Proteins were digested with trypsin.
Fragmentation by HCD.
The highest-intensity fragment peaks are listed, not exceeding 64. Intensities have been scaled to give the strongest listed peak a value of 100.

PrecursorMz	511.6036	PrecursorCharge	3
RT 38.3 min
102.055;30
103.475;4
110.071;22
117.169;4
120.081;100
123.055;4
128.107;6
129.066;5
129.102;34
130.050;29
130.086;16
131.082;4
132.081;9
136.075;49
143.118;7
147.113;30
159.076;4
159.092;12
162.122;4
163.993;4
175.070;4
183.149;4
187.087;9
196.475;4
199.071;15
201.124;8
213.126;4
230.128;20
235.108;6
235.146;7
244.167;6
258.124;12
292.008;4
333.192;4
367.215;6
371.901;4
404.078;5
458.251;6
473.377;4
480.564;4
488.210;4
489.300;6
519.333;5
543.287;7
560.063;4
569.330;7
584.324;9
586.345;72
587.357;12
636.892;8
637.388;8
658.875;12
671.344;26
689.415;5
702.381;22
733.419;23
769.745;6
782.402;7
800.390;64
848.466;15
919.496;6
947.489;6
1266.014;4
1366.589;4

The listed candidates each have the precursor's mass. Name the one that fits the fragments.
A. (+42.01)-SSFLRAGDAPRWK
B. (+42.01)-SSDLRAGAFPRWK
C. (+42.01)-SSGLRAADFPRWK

(+42.01)-SSGLRAADFPRWK, option C. The matched b and y ions number 7 for A, 10 for B and 12 for C.

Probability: 0.99
Peak labels: 120.08 = imm(F), 586.35 = y4, 800.39 = b8, 129.10 = y1-H2O, 147.11 = y1, 102.06 = a1, 130.05 = b1, 733.42 = y5, 702.38 = y12 2+, 130.09 = y1-NH3, 199.07 = b2-H2O, 658.88 = y11 2+, 159.09 = imm(W), 569.33 = y4-NH3, 543.29 = b5, 367.22 = y5 2+, 489.30 = y3, 919.50 = y7, 333.19 = y2